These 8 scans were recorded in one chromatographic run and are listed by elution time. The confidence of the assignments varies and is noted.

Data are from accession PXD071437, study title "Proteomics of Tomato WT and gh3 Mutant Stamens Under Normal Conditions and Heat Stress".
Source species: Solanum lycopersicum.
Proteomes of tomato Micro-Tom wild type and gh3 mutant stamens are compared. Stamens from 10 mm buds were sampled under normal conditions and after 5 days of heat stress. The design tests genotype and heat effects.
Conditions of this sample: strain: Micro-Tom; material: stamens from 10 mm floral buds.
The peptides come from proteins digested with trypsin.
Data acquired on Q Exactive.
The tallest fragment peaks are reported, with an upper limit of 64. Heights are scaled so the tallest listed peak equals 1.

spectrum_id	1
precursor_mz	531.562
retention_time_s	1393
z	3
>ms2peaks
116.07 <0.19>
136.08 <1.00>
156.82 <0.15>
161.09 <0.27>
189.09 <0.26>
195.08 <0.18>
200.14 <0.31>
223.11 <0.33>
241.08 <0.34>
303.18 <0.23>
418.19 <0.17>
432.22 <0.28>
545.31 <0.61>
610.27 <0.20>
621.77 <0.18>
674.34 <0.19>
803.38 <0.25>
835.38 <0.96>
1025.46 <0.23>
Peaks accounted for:
- 1025.46: y9
- 189.09: b2
- 161.09: a2
- 136.08: imm. Y
Likeliest peptide: TSYSEGDDNKYGEK
Certainty: 0.60
Other candidates: other [0.40]

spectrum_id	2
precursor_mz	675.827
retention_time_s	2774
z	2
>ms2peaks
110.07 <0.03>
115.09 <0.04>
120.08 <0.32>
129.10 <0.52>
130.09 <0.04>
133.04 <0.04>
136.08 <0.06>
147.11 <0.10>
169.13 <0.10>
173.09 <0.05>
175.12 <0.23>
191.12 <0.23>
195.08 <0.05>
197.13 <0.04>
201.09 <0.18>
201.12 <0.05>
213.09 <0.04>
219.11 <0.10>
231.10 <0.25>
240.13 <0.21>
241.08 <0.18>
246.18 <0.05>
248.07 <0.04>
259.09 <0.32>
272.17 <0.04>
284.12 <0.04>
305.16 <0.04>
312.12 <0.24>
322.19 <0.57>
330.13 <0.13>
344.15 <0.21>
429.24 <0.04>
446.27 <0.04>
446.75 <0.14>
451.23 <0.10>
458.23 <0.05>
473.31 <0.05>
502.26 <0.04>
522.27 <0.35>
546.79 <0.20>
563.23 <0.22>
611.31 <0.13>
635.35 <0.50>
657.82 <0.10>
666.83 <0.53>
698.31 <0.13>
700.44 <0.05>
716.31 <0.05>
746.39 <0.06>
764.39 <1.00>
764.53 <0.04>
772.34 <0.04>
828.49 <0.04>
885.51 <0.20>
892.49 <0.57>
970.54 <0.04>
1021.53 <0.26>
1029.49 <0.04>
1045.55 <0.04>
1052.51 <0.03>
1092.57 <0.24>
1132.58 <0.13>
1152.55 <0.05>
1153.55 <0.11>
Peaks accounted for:
- 175.12: y1
- 322.19: y2
- 451.23: y3
- 522.27: y4
- 635.35: y5
- 764.39: y6
- 892.49: y7
- 446.75: y7++
- 1021.53: y8
- 1092.57: y9
- 546.79: y9++
- 611.31: y10++
- 259.09: b2
- 330.13: b3
- 716.31: b6
- 305.16: y2-NH3
- 746.39: y6-H2O
- 502.26: y8-H2O++
- 241.08: b2-H2O
- 312.12: b3-H2O
- 698.31: b6-H2O
- 231.10: a2
- 666.83: prec-H2O++
- 173.09: EA-CO internal
- 201.09: EA internal
- 458.23: EAEK internal
- 120.08: imm. F
Likeliest peptide: EEAEKEIAEFR
Certainty: 0.90
Other candidates: none in contention
Share of listed intensity explained: 68% | Bonds covered: 10 of 10 | Organism: Solanum lycopersicum | Order taken from the database: none

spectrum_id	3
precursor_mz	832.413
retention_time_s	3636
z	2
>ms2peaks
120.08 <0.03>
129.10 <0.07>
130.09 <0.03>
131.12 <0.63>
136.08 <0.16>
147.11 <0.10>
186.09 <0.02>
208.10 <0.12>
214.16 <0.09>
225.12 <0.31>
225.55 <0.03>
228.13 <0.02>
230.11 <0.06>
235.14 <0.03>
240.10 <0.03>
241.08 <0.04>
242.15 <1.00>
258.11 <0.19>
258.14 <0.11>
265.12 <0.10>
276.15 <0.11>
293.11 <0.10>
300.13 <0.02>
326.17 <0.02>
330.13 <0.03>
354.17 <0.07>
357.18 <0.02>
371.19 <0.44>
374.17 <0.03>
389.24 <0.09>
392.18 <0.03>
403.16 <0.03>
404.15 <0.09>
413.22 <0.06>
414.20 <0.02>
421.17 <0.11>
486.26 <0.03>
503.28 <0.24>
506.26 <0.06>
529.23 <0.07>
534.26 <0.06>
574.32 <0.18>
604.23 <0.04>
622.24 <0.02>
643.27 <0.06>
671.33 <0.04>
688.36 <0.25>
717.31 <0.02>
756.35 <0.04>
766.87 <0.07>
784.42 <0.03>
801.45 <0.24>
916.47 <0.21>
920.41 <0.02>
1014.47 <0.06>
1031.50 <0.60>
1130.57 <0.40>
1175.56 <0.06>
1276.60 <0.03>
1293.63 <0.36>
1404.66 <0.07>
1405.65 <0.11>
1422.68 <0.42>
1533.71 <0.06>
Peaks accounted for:
- 147.11: y1
- 276.15: y2
- 389.24: y3
- 503.28: y4
- 574.32: y5
- 688.36: y6
- 801.45: y7
- 916.47: y8
- 1031.50: y9
- 1130.57: y10
- 1293.63: y11
- 1422.68: y12
- 242.15: b2
- 371.19: b3
- 534.26: b4
- 129.10: y1-H2O
- 130.09: y1-NH3
- 258.14: y2-H2O
- 486.26: y4-NH3
- 671.33: y6-NH3
- 784.42: y7-NH3
- 1014.47: y9-NH3
- 1276.60: y11-NH3
- 1404.66: y12-H2O
- 1405.65: y12-NH3
- 1533.71: y13-NH3
- 766.87: y13-H2O++
- 225.12: b2-NH3
- 354.17: b3-NH3
- 214.16: a2
- 506.26: a4
- 186.09: NA internal
- 228.13: LN internal
- 230.11: QE-CO internal
- 240.10: QE-H2O internal
- 258.11: QE internal
- 265.12: EY-CO internal
- 293.11: EY internal
- 300.13: NAN internal
- 330.13: VDD internal
- 357.18: NIE internal
- 374.17: EYV-H2O internal
- 392.18: EYV internal
- 403.16: QEY-H2O internal
- 413.22: LNAN internal
- 414.20: DLNA internal
- 421.17: QEY internal
- 136.08: imm. Y
Likeliest peptide: LQEYVDDLNANIEK
Certainty: 0.99
Other candidates: none in contention
Share of listed intensity explained: 84% | Bonds covered: 12 of 13 | Order taken from the database: L1-Q2

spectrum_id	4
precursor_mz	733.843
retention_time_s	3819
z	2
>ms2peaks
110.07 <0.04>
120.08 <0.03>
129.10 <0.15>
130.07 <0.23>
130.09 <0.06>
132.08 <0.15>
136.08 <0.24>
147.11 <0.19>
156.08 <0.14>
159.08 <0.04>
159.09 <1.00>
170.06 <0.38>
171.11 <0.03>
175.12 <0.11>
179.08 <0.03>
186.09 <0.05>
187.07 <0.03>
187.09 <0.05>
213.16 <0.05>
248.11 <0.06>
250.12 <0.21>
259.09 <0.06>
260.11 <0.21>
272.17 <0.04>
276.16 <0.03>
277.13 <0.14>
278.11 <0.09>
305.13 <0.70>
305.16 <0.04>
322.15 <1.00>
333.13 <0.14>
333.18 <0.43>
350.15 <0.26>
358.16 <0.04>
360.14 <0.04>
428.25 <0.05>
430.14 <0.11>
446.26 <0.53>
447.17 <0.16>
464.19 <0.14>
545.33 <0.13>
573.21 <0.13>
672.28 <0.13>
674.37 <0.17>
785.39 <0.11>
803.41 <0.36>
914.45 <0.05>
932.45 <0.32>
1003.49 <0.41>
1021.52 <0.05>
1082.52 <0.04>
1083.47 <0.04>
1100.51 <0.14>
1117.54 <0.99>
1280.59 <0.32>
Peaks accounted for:
- 147.11: y1
- 276.16: y2
- 333.18: y3
- 446.26: y4
- 545.33: y5
- 674.37: y6
- 803.41: y7
- 932.45: y8
- 1003.49: y9
- 1117.54: y10
- 1280.59: y11
- 350.15: b2
- 464.19: b3
- 129.10: y1-H2O
- 130.09: y1-NH3
- 428.25: y4-H2O
- 914.45: y8-H2O
- 1100.51: y10-NH3
- 447.17: b3-NH3
- 322.15: a2
- 159.08: GE-CO internal
- 171.11: LG internal
- 186.09: NA internal
- 187.07: GE internal
- 213.16: VL internal
- 259.09: EE internal
- 278.11: YN internal
- 358.16: EEV internal
- 136.08: imm. Y
- 159.09: imm. W
Likeliest peptide: WYNAEEEVLGEK
Certainty: 0.99
Other candidates: none in contention
Share of listed intensity explained: 69% | Bonds covered: 11 of 11 | Organism: Solanum lycopersicum | Order taken from the database: none

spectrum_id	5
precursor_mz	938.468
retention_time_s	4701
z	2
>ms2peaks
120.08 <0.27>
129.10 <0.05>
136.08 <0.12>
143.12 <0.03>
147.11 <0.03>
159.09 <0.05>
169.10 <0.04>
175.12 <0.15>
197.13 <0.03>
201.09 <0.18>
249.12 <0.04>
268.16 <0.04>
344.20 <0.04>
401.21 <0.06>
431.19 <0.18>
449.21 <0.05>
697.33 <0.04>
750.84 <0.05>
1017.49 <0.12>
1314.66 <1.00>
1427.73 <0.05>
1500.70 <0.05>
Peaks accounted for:
- 175.12: y1
- 401.21: y3
- 1017.49: y9
- 1314.66: y12
- 1427.73: y13
- 201.09: b2
- 449.21: b4
- 431.19: b4-H2O
- 197.13: VP internal
- 249.12: FT internal
- 120.08: imm. F
Likeliest peptide: AEFTLPSITAEESVPER
Certainty: 0.90
Other candidates: none in contention
Share of listed intensity explained: 80% | Bonds covered: 6 of 16 | Organism: Solanum lycopersicum | Order taken from the database: A1-E2, F3-T4, P6-I8, T9-V14, P15-E16

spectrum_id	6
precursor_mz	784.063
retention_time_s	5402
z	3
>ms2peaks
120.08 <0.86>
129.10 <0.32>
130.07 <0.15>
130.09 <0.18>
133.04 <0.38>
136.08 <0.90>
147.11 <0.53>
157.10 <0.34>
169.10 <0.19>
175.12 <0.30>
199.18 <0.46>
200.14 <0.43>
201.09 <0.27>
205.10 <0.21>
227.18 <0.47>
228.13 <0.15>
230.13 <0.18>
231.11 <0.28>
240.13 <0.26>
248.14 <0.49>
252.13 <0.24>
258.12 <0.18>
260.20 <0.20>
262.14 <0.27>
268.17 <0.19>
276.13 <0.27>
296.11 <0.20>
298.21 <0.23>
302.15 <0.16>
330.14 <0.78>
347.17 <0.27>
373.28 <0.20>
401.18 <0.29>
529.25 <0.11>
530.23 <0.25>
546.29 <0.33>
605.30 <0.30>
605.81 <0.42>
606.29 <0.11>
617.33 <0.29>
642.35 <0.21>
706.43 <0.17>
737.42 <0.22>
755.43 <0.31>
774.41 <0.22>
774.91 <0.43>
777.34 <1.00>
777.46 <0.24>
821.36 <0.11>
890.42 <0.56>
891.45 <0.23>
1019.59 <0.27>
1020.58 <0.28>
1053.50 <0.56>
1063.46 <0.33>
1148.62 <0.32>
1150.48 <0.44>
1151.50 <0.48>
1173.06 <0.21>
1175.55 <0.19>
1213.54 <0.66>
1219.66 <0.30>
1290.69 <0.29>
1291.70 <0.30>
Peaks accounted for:
- 147.11: y1
- 262.14: y2
- 546.29: y5
- 617.33: y6
- 1053.50: y9
- 1213.54: y10
- 227.18: b2
- 298.21: b3
- 642.35: b7
- 755.43: b8
- 129.10: y1-H2O
- 130.09: y1-NH3
- 737.42: b8-H2O
- 199.18: a2
- 133.04: imm. C(cam)
- 136.08: imm. Y
Likeliest peptide: LLAAGESLPATLC(cam)YIC(cam)AGNIDK
Certainty: 0.99
Other candidates: none in contention
Share of listed intensity explained: 30% | Bonds covered: 10 of 21 | Organism: Solanum lycopersicum | Order taken from the database: A4-S7, P9-L12, Y14-C16, G18-I20
Likely also present: QFAAEEISSMVLIK (2+), giving y2 260.20, b2 276.13, b3 347.17, y3 373.28, y9 1019.59, y10 1148.62, y11 1219.66, y12 1290.69

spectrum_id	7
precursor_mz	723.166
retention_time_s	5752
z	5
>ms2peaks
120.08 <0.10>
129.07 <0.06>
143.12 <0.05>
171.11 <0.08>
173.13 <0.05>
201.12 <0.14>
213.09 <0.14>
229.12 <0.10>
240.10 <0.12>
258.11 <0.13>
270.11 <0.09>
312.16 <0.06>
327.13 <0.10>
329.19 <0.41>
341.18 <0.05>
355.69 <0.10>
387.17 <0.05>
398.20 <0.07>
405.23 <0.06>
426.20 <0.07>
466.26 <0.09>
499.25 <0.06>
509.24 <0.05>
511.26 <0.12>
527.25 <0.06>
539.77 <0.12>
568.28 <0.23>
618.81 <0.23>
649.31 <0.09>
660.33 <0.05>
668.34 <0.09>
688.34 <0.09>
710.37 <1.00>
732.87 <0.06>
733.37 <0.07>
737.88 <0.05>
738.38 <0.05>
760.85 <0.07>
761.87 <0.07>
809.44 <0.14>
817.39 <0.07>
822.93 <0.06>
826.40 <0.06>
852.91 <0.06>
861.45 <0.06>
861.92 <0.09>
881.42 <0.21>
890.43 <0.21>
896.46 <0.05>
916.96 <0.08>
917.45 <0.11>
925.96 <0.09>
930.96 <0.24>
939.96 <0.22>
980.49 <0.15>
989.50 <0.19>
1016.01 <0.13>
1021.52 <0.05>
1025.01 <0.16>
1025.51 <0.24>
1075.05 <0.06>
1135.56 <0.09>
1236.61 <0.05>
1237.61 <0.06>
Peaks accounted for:
- 329.19: y3
- 466.26: y4
- 710.37: y6
- 355.69: y6++
- 809.44: y7
- 405.23: y7++
- 1021.52: y9
- 511.26: y9++
- 341.18: y9+++
- 539.77: y10++
- 1135.56: y11
- 568.28: y11++
- 1236.61: y12
- 618.81: y12++
- 668.34: y13++
- 732.87: y14++
- 258.11: b2
- 826.40: b14++
- 861.92: b15++
- 890.43: b16++
- 939.96: b17++
- 989.50: b18++
- 1025.01: b19++
- 240.10: b2-H2O
- 387.17: b3-H2O
- 760.85: b13-H2O++
- 817.39: b14-H2O++
- 852.91: b15-H2O++
- 881.42: b16-H2O++
- 930.96: b17-H2O++
- 980.49: b18-H2O++
- 1016.01: b19-H2O++
- 129.07: AG internal
- 143.12: VA-CO internal
- 171.11: VA internal
- 173.13: LS-CO internal
- 201.12: LS internal
- 213.09: PD internal
- 229.12: VE internal
- 270.11: GPD internal
- 312.16: PDV internal
- 327.13: GGPD internal
- 120.08: imm. F
- 733.37: y14++ isotope
- 1025.51: b19++ isotope
- 1237.61: y12 isotope
Likeliest peptide: EQFPTLSHADFHQLAGVVAVEVTGGPDVPFHPGR
Certainty: 0.99
Other candidates: none in contention
Share of listed intensity explained: 84% | Bonds covered: 17 of 33 | Order taken from the database: E1-Q2, F3-L14, P26-D27, P29-F30, P32-R34

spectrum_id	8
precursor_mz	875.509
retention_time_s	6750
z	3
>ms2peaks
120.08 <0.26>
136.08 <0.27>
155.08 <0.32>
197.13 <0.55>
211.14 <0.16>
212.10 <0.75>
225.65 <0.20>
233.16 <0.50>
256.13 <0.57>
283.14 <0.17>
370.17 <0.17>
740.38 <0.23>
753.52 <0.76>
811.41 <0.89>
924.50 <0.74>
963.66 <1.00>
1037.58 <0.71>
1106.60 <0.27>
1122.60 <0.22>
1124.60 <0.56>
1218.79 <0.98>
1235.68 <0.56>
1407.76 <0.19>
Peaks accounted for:
- 753.52: y7
- 963.66: y9
- 1218.79: y12
- 740.38: b6
- 811.41: b7
- 924.50: b8
- 1037.58: b9
- 1124.60: b10
- 1106.60: b10-H2O
- 233.16: a2
- 155.08: PG internal
- 211.14: PL internal
- 212.10: PN internal
- 256.13: PGT internal
- 283.14: PNA internal
- 370.17: SPNA internal
- 120.08: imm. F
Likeliest peptide: FINDLHALISPNAPGTPLPLILLGK
Certainty: 0.90
Other candidates: none in contention
Share of listed intensity explained: 82% | Bonds covered: 8 of 24 | Organism: Solanum lycopersicum | Order taken from the database: F1-H6, P11-A13, P14-T16, P17-L18, P19-K25